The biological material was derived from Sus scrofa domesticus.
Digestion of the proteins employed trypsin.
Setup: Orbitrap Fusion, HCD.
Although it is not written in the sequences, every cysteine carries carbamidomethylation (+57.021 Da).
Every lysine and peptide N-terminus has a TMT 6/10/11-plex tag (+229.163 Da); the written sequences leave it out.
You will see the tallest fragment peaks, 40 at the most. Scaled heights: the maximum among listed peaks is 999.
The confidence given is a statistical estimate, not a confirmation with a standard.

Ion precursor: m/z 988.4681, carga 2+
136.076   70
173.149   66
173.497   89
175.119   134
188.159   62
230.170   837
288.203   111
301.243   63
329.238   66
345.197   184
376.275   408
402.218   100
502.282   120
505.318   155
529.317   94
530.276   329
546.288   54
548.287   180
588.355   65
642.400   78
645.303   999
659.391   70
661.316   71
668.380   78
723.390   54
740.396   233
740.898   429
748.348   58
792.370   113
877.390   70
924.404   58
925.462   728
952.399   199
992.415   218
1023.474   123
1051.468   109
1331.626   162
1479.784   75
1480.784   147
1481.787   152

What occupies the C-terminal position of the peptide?
K = lysine.

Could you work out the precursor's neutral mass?
1974.922 Da, obtained as 2 × (m/z − 1.00728).

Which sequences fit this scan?
1) DGQN[Deamidated]FCVPCYEK | very high

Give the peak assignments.
y1+ (376.28), y2+ (505.32), y3+ (668.38), y5+ (925.46), y8+ (1331.63), b1+ (345.20), b2+ (402.22), b3+ (530.28), b4+ (645.30), b5+ (792.37), b6+ (952.40), b7+ (1051.47), a3+ (502.28), a6+ (924.40), a7+ (1023.47), Imm-Y (136.08), cleaved tag (230.17)

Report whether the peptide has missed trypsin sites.
None.

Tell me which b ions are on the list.
b1, b2, b3, b4, b5, b6 and b7.

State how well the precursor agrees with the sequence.
The m/z should be 988.4683 in theory, so the error is -0.2 ppm.

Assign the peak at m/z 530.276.
The peak at m/z 530.276 comes from b3+, that is, the first 3 residues (DGQ), charge 1+.